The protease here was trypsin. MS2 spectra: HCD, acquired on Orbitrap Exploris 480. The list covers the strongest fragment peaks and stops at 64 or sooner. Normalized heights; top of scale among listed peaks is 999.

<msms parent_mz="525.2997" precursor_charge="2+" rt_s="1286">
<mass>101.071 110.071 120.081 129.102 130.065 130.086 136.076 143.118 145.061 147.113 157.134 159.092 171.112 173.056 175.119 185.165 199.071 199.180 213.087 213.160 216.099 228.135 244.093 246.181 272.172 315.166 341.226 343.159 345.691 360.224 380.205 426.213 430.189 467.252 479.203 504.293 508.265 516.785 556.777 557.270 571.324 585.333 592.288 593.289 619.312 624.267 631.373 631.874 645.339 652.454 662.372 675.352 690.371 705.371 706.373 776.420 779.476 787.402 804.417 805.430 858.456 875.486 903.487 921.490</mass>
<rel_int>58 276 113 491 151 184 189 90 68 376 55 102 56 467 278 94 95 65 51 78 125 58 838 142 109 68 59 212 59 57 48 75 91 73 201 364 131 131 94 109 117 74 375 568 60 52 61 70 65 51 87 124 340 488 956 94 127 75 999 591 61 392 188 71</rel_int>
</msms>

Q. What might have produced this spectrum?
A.
  RLAYWNVK [0.99]

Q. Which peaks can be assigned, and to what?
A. b(6) = 804.417 | y(1)-H2O = 129.102 | a(7) = 875.486 | y(1) = 147.113 | b(4) = 504.293 | b(5) = 690.371 | imm(Y) = 136.076 | b(7) = 903.487 | y(1)-NH3 = 130.086 | y(2) = 246.181 | precursor-NH3^2 = 516.785 | imm(W) = 159.092 | a(6) = 776.420 | b(3) = 341.226 | b(5)^2 = 345.691 | y(3) = 360.224
Further peaks fit a co-eluting peptide: DGAVLINCSR/2 at m/z 524.27, with b(2) = 173.056 | y(1) = 175.119 | b(3) = 244.093 | b(4) = 343.159 | y(4) = 479.203 | y(5) = 592.288 | y(6) = 705.371